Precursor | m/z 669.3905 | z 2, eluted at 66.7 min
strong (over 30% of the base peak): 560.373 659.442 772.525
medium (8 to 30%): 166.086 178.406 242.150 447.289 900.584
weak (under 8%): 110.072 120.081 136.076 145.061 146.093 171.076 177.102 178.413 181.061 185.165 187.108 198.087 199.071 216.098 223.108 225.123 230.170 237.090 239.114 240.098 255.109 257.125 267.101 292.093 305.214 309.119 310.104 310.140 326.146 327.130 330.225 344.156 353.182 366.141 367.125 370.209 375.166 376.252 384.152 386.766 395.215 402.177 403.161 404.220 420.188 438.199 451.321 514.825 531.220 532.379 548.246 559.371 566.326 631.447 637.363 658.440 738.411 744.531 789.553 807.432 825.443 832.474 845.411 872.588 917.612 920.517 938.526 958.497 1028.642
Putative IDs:
#1 [TMTpro]-AALVIQQSGF: 99%
Mods: a TMTpro tag on the N-terminus | Elemental formula: C55[13C]7H101N13[15N]2O17 | Theoretical neutral mass: 1336.7675 Da | Cleavages seen: 9 of 9 | Specificity: one end was not made by the enzyme | Stretches of unproven order: none
Ions assigned:
659.442  b(4)
560.373  b(3)
772.525  b(5)
447.289  b(2)
900.584  b(6)
242.150  int. IQ
166.086  y(1)
376.252  b(1)
120.081  immonium F
223.108  y(2)
257.125  int. QQ
420.188  y(4)-H2O
631.447  a(4)
216.098  int. QS
548.246  y(5)-H2O
310.140  y(3)
532.379  a(3)
744.531  a(5)
198.087  int. QS-H2O
438.199  y(4)
326.146  int. QQS-H2O
305.214  cleaved tag
370.209  int. IQQ
344.156  int. QQS
872.588  a(6)
1028.642  b(7)
145.061  int. SG

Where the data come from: Organism: Homo sapiens. Recorded for this sample: strain: HCT116; material: cell lysate; extract: soluble fraction after 48-58 °C heat gradient; multiplexed treatments: water control, O-acetyl-ADP-ribose, ADP-ribose, nicotinamide, NAD, AMP (1 mM each). The proteins were cleaved with trypsin. Fragmentation was carried out by HCD, with Orbitrap Fusion Lumos as the instrument.